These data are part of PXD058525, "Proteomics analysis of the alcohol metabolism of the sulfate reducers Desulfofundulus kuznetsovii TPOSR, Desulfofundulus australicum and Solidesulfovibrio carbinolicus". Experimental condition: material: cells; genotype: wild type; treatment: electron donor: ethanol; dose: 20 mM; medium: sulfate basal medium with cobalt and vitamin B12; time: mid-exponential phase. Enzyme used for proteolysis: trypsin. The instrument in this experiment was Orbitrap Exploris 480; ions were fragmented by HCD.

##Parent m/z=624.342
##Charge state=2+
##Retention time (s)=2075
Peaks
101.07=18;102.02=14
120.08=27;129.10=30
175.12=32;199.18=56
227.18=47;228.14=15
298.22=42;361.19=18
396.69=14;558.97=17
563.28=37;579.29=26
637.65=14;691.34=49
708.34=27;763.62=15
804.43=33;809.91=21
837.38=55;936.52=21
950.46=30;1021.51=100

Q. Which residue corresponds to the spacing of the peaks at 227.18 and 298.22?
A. Subtraction gives 71.04, which matches the residue mass of alanine (A) (71.04).

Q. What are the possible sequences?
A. LLALEEAFADR - 99%

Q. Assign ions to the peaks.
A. 175.12 -> y1+ +R, 361.19 -> y3+ +AD, 579.29 -> y5+ +AF, 708.34 -> y6+ +E, 837.38 -> y7+ +E, 950.46 -> y8+ +L, 1021.51 -> y9+ +A, 227.18 -> b2+ +LL, 298.22 -> b3+ +A, 199.18 -> a2+, 120.08 -> immonium F

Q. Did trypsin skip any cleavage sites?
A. The peptide contains none.

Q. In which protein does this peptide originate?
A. histidine kinase (C3Y92_19160, A0A4P6HR74, Solidesulfovibrio carbinolicus), residues 14 to 24.

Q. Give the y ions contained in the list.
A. y1, y3, y5, y6, y7, y8 and y9.